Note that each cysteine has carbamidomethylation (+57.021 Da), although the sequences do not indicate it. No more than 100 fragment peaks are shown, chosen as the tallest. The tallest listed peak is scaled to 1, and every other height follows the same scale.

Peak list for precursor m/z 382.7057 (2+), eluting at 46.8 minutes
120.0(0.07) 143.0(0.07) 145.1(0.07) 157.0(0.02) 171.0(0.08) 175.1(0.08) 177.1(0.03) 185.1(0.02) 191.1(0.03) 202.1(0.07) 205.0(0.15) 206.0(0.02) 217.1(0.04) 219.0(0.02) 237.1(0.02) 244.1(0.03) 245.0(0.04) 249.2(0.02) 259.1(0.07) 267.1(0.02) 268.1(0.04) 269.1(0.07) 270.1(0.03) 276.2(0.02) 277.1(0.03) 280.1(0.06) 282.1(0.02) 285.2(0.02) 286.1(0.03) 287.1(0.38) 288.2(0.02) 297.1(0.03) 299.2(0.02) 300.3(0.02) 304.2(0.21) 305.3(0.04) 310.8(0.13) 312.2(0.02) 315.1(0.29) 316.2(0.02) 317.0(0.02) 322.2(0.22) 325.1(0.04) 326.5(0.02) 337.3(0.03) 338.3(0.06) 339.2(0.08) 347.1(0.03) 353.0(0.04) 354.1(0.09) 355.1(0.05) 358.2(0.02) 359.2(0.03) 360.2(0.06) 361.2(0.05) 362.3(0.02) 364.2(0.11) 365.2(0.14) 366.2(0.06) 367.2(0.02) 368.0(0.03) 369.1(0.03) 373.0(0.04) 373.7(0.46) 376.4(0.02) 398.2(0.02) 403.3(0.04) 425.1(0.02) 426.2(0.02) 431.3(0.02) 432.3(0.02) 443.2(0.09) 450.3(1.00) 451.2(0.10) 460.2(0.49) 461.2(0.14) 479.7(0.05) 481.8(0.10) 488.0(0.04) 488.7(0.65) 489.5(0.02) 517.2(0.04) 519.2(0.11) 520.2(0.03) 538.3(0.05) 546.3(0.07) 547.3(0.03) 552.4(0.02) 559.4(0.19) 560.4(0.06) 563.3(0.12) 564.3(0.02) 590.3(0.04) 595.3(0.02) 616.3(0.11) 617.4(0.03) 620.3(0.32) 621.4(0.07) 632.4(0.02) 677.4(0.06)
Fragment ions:
mz,ion
175.1,y1 +R
322.2,y2 +F
450.3,y3 +Q
563.3,y4 +I
620.3,y5 +G
310.8,y5²⁺
677.4,y6 +G
339.2,y6²⁺
145.1,b2 +SG
202.1,b3 +G
315.1,b4 +I
443.2,b5 +Q
590.3,b6 +F
304.2,y2-H2O
546.3,y4-NH3
297.1,b4-H2O
373.7,parent-H2O²⁺
120.0,Imm-F
451.2,y3 M+1
547.3,y4-NH3 M+1
564.3,y4 M+1
621.4,y5 M+1
Best candidate: SGGIQFR
Reliability: 99%
Other contenders: none found
Chemical formula: C33H53N11O10; Calculated monoisotopic mass: 763.3977 Da; Error: -1.1 ppm; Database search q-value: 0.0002; From protein: Outer membrane protein beta-barrel domain-containing protein (MXAN_2562, Q1D992); Taxon: Myxococcus xanthus; Neutral mass: 763.397 Da; Order not fixed by the main ion series: none

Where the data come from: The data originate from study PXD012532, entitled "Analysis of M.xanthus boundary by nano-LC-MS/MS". Species: Myxococcus xanthus DK 1622. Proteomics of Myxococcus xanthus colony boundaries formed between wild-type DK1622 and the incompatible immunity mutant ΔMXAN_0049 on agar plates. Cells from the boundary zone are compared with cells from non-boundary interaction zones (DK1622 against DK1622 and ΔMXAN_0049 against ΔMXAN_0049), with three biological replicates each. The sample: strain: DK1622; material: colony cells from interaction zone; medium: CTT agar (1.5%); pairing: wild type with wild type (non-boundary); genotype: wild type. Proteolysis was carried out with trypsin. Mass spectrometer LTQ Orbitrap Velos, fragmentation CID. Expect fragment mass errors of up to 0.5 m/z.